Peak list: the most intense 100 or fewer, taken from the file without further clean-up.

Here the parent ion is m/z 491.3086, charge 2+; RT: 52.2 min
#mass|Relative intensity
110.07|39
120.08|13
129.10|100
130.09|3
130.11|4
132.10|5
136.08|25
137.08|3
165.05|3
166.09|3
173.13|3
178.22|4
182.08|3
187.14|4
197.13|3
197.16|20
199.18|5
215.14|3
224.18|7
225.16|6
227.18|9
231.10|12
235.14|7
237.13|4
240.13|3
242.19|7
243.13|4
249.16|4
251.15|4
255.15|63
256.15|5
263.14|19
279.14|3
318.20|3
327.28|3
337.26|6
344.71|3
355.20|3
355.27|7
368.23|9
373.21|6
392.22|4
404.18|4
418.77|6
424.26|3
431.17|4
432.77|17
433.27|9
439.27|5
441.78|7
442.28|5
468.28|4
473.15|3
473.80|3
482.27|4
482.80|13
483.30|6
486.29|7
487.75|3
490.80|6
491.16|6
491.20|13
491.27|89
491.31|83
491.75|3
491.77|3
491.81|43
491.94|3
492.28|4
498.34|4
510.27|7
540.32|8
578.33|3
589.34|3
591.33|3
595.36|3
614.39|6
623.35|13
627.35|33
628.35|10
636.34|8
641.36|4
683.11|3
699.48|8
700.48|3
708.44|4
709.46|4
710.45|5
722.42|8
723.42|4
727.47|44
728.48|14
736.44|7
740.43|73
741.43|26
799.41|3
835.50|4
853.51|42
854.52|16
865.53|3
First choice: KLLSTALHV, confident
PTMs: none; Mass error: +0.8 ppm; Share of listed intensity explained: 57%; Bond coverage: 8 of 8; Protein: Ankyrin repeat domain-containing protein 1 (ANKRD1, Q15327); Protein positions: 217-225; Measured neutral mass: 980.603 Da; Residues the ladder does not order: none
Explained peaks: 110.07 is imm(H) | 199.18 is internal LL-CO | 224.18 is b2-H2O | 225.16 is b2-NH3 | 227.18 is internal LL | 237.13 is y2-H2O | 242.19 is b2 | 251.15 is internal LH | 255.15 is y2 | 256.15 is y2 M+1 | 327.28 is a3 | 337.26 is b3-H2O | 355.27 is b3 | 368.23 is y3 | 373.21 is internal LSTA | 424.26 is b8-NH3^2 | 432.77 is b8^2 | 433.27 is b8^2 M+1 | 439.27 is y4 | 482.80 is parent-NH3^2 | 483.30 is parent-NH3^2 M+1 | 491.31 is parent^2 | 491.81 is parent^2 M+1 | 540.32 is y5 | 614.39 is b6 | 627.35 is y6 | 628.35 is y6 M+1 | 699.48 is a7 | 700.48 is a7 M+1 | 709.46 is b7-H2O | 710.45 is b7-NH3 | 722.42 is y7-H2O | 723.42 is y7-H2O M+1 | 727.47 is b7 | 728.48 is b7 M+1 | 740.43 is y7 | 741.43 is y7 M+1 | 835.50 is y8-H2O | 853.51 is y8 | 854.52 is y8 M+1

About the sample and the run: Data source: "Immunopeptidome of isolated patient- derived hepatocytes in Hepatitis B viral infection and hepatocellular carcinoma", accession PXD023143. Sample origin: Homo sapiens. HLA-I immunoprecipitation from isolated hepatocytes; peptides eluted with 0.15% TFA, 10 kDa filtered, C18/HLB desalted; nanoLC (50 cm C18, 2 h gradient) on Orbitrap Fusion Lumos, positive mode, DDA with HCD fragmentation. Conditions of this sample: extract: HLA-I bound peptides (immunoprecipitation). Protease digestion: not performed. Mass spectrometer: Orbitrap Fusion Lumos. Fragmentation method: HCD.